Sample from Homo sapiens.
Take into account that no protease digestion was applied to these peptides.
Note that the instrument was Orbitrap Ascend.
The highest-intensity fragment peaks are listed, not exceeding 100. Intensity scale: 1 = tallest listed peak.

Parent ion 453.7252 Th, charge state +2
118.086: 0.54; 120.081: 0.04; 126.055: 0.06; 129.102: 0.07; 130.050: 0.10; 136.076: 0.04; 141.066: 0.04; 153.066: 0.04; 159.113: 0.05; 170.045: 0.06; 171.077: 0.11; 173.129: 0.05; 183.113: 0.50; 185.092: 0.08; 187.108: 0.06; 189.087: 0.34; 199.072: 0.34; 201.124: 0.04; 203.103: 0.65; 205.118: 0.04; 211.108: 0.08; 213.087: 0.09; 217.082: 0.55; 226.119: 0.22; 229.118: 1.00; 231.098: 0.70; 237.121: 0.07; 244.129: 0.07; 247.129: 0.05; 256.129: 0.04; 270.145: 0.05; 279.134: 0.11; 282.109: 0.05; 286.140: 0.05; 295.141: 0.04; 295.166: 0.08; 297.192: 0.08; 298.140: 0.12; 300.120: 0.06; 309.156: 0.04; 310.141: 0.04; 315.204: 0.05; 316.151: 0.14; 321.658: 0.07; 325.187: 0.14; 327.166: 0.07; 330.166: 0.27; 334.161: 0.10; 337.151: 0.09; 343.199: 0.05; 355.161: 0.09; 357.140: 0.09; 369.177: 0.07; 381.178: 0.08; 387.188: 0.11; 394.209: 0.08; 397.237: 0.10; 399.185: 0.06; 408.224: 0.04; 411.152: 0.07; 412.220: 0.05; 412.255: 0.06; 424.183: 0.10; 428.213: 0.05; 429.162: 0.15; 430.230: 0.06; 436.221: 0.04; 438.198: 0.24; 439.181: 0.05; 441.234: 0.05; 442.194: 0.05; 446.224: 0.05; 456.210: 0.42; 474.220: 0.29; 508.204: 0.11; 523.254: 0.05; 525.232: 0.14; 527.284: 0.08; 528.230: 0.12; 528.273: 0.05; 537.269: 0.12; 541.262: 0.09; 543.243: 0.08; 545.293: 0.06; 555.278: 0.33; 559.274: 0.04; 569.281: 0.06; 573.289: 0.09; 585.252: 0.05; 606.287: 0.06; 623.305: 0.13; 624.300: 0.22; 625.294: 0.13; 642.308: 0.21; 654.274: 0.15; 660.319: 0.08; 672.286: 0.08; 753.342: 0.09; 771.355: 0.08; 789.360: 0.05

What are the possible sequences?
#1 TEVGSVSEV 0.99

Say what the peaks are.
118.086 y(1)
159.113 internal SV-CO
187.108 internal SV
189.087 internal SE-CO
199.072 internal SE-H2O
203.103 a(2)
213.087 b(2)-H2O
217.082 internal SE
226.119 internal VGS-H2O
229.118 y(2)-H2O
231.098 b(2)
244.129 internal VGS
247.129 y(2)
286.140 internal EVG
316.151 y(3)-H2O
330.166 b(3)
334.161 y(3)
343.199 internal VGSV
369.177 b(4)-H2O
387.188 b(4)
446.224 a(5)
456.210 b(5)-H2O
474.220 b(5)
545.293 a(6)
555.278 b(6)-H2O
559.274 y(6)-H2O
573.289 b(6)
642.308 b(7)-H2O
660.319 b(7)
771.355 b(8)-H2O
789.360 b(8)